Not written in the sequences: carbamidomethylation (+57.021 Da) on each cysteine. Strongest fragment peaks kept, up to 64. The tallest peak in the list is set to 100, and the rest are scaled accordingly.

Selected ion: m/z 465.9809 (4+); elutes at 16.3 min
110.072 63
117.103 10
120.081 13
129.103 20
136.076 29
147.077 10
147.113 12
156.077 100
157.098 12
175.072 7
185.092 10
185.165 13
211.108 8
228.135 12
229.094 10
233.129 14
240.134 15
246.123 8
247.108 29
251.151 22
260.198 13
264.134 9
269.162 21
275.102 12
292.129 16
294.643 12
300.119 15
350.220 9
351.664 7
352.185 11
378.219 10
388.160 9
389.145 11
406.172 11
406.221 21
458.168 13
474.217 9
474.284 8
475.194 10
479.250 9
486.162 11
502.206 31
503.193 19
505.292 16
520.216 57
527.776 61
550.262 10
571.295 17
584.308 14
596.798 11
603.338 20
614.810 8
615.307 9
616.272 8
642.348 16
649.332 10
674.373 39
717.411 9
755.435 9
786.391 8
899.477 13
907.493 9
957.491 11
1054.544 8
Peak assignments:
156.077 y1
269.162 y2
406.221 y3
136.076 y3^3+
505.292 y4
642.348 y5
755.435 y6
378.219 y6^2+
957.491 y8
479.250 y8^2+
1054.544 y9
527.776 y9^2+
352.185 y9^3+
571.295 y10^2+
614.810 y11^2+
292.129 b2
406.172 b3
520.216 b4
251.151 y2-H2O
275.102 b2-NH3
388.160 b3-H2O
389.145 b3-NH3
502.206 b4-H2O
503.193 b4-NH3
616.272 b5-NH3
264.134 a2
147.077 internal SS-CO
157.098 internal SP-CO
175.072 internal SS
185.092 internal SP
228.135 internal NI
229.094 internal NN
300.119 internal PSD
350.220 internal LHV
550.262 internal PSDLH
649.332 internal PSDLHV
110.072 immonium H
615.307 y11^2+ 13C
Best candidate: QYNNISSPSDLHVHLH (0.99)
Mods: none
Molecular formula: C81H121N25O26
Precursor error: +1.6 ppm
Cleavages seen: 13 of 15
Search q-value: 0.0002
Organism: Plasmodium falciparum
Precursor neutral mass: 1859.894 Da

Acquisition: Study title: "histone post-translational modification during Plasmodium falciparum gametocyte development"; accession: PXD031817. The sample under study is from Plasmodium falciparum 3D7. The protein sample was treated with trypsin for digestion. The instrument was Q Exactive Plus.